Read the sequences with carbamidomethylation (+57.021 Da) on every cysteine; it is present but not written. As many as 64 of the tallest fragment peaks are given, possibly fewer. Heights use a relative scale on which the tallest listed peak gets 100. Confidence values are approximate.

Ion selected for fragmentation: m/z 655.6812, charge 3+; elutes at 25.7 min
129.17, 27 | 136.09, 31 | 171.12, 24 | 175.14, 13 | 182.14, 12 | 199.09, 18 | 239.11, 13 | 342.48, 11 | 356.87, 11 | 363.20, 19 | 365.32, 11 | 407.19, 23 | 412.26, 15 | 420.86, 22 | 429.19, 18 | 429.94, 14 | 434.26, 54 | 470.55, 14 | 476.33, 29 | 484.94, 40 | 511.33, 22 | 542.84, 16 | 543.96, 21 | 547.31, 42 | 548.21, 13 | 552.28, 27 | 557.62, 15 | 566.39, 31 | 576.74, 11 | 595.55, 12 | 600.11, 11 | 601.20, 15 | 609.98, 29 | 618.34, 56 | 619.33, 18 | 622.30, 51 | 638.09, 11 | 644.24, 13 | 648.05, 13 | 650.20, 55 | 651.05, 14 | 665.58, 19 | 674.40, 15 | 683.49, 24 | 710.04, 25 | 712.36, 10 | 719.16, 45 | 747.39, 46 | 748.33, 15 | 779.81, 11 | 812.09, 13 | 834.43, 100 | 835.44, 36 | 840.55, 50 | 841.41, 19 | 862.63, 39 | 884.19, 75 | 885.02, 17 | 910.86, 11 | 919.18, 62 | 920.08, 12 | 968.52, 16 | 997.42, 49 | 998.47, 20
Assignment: KLNREAQQYSEALASTR
Confidence: high
PTMs: none; Formula: C82H137N27O29; Calculated mass: 1964.0076 Da; Mass error: +7.2 ppm; Intensity explained: 54%; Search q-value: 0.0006; Protein's organism: Sus scrofa
Labelled peaks: 175.14: y1 | 363.20: y3 | 182.14: y3++ | 434.26: y4 | 547.31: y5 | 618.34: y6 | 747.39: y7 | 834.43: y8 | 997.42: y9 | 862.63: y15++ | 919.18: y16++ | 712.36: b6 | 356.87: b6++ | 840.55: b7 | 420.86: b7++ | 968.52: b8 | 484.94: b8++ | 566.39: b9++ | 609.98: b10++ | 674.40: b11++ | 710.04: b12++ | 136.09: Imm-Y | 548.21: y5 isotope | 619.33: y6 isotope | 748.33: y7 isotope | 835.44: y8 isotope | 841.41: b7 isotope | 998.47: y9 isotope

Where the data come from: Sample origin: Sus scrofa domesticus. The study asks which proteins in seminal plasma extracellular vesicles relate to sperm motility in boars. Eight Duroc boars were split into high and low sperm motility groups (four each), and vesicle proteomes were compared by label-free LC-MS/MS alongside whole-transcriptome sequencing. Sample details: strain: Duroc; material: seminal plasma extracellular vesicles; method: nano-LC C18, Orbitrap Fusion Lumos, positive mode, data-dependent acquisition. The proteins were cleaved with trypsin. Frag. method: HCD. The fragment scans are low resolution (about ±0.5 m/z).